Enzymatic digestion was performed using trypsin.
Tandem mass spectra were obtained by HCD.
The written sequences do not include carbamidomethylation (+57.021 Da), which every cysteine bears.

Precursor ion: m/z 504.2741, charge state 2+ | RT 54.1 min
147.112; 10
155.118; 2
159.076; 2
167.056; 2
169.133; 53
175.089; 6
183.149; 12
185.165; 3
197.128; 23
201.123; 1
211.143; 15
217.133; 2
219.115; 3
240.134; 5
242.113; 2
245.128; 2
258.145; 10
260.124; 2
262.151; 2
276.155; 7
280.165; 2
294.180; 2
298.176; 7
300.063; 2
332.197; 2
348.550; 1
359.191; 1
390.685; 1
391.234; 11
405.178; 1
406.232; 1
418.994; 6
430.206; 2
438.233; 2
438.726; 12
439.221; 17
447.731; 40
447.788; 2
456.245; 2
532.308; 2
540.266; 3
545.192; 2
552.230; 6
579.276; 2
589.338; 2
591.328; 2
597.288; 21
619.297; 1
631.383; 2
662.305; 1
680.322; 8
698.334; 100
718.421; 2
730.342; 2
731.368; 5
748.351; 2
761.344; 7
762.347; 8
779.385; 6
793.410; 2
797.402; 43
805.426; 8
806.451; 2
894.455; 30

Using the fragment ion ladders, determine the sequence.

The precursor, m/z 504.2741 with charge state 2+, has neutral mass 1006.534 Da.

We read the y series from the C-terminus, starting from water plus a proton (19.018):
y1 147.112: +128.094 = K
y2 276.155: +129.043 = E
y3 439.221: +163.066 = Y
y4 540.266: +101.045 = T
y5 597.288: +57.022 = G
y6 698.334: +101.046 = T
y7 797.402: +99.068 = V
y8 894.455: +97.053 = P
End of the y ladder to MH+: 113.09 = L/I

With a calculated mass of 1006.534 Da, IPVTGTYEK is the matched peptide. Telling L from I takes more than these masses.

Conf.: 99%
Identified fragments: 147.11 is y1+; 159.08 is int TG; 169.13 is int PV-CO; 183.15 is a2+; 197.13 is int PV; 201.12 is int VT; 211.14 is b2+; 242.11 is int TGT-H2O; 258.15 is y2-H2O+; 260.12 is int TGT; 276.16 is y2+; 280.17 is int PVT-H2O; 298.18 is int PVT; 359.19 is int VTGT; 438.73 is y8-H2O++; 439.22 is y3+; 447.73 is y8++; 456.25 is int PVTGT; 540.27 is y4+; 579.28 is y5-H2O+; 597.29 is y5+; 680.32 is y6-H2O+; 698.33 is y6+; 779.39 is y7-H2O+; 797.40 is y7+; 894.46 is y8+